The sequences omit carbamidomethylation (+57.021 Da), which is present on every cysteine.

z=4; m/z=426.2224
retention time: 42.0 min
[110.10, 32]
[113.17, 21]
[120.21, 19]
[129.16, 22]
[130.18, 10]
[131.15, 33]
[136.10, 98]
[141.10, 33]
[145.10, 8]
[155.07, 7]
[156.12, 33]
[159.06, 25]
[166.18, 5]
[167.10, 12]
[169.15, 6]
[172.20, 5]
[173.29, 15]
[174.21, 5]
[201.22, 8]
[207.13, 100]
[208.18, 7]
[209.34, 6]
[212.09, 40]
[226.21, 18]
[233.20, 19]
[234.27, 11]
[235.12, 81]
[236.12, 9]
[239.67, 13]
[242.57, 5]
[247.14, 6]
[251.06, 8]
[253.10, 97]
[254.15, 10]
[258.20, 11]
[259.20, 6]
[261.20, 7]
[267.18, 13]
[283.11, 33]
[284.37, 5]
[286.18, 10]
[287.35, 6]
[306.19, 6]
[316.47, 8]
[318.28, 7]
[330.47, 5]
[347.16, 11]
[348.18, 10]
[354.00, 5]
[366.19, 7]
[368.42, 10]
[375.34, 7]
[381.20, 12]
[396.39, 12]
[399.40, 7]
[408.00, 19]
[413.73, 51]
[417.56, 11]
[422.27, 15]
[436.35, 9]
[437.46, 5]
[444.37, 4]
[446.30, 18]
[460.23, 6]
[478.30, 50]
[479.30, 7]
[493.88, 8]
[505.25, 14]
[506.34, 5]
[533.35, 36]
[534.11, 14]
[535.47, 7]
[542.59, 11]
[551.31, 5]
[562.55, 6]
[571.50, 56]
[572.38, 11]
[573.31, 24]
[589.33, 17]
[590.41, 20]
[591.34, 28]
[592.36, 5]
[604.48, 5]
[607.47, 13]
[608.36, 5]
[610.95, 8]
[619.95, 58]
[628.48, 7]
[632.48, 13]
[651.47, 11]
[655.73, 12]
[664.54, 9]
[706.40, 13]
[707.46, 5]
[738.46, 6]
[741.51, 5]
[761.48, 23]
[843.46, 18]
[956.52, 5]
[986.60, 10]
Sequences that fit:
1. GTAYAPGQLHVEPKPH [0.99]
Precursor mass error: -1.7 ppm
Cleavages seen: 12 of 15
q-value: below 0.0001
Species: Salmonella phage
Order not fixed by the main ion series: G1-T2, A3-Y4, G7-Q8
Peak annotations: immonium H = 110.10 | a2 = 131.15 | immonium Y = 136.10 | b2-H2O = 141.10 | y1 = 156.12 | b2 = 159.06 | b3-H2O = 212.09 | y2-H2O = 235.12 | y4++ = 239.67 | y2 = 253.10 | y3 = 381.20 | y11+++ = 413.73 | b5-H2O = 446.30 | y4-H2O = 460.23 | y4 = 478.30 | y4 M+1 = 479.30 | y10++ = 571.50 | y5-H2O = 589.33 | y5 = 607.47 | y5 M+1 = 608.36 | y11++ = 619.95 | y12++ = 655.73 | y6 = 706.40 | y6 M+1 = 707.46 | y7 = 843.46 | y8 = 956.52

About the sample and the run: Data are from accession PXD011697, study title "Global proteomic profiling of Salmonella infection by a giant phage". Organism: Salmonella phage SPN3US. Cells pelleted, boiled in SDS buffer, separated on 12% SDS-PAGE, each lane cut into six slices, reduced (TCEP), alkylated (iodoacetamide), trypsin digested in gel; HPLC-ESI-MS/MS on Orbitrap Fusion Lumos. The peptides result from digestion with trypsin. Spectrometer: Orbitrap Fusion Lumos. Fragment tolerance: 0.5 m/z.